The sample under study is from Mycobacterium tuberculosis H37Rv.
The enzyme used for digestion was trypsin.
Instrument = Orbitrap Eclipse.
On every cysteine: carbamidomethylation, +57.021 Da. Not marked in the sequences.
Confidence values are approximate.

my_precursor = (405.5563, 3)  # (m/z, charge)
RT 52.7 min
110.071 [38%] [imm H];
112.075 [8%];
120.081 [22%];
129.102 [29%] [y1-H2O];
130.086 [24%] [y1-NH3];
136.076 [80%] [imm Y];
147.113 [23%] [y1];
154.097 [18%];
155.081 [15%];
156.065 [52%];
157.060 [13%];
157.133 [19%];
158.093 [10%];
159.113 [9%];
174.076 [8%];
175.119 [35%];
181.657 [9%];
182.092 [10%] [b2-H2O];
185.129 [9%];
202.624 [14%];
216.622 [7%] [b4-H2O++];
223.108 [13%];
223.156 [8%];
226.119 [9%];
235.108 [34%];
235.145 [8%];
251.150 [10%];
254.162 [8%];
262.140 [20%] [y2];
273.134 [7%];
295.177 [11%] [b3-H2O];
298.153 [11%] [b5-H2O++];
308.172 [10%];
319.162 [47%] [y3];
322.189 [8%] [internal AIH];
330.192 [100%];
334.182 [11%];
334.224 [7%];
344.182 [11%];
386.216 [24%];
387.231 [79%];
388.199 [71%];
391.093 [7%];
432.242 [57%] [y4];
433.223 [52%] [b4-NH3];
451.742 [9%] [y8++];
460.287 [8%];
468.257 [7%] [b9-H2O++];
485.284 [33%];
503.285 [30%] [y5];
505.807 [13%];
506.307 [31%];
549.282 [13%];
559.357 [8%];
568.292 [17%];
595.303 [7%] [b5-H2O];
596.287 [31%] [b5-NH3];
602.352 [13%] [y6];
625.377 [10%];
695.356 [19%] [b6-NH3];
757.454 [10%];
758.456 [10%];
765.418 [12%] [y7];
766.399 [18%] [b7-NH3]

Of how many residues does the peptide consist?
Residues: 11.

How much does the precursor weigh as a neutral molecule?
(m/z − 1.00728) × 3 = 1213.647 Da.

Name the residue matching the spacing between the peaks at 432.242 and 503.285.
It works out to 71.043, which fits alanine (A) (residue mass 71.037).

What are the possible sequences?
1) QAIHYVALGDK	0.99

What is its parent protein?
Nuclease SbcCD subunit D (Rv1277, Q50699), residues 222 to 232.

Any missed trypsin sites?
None present.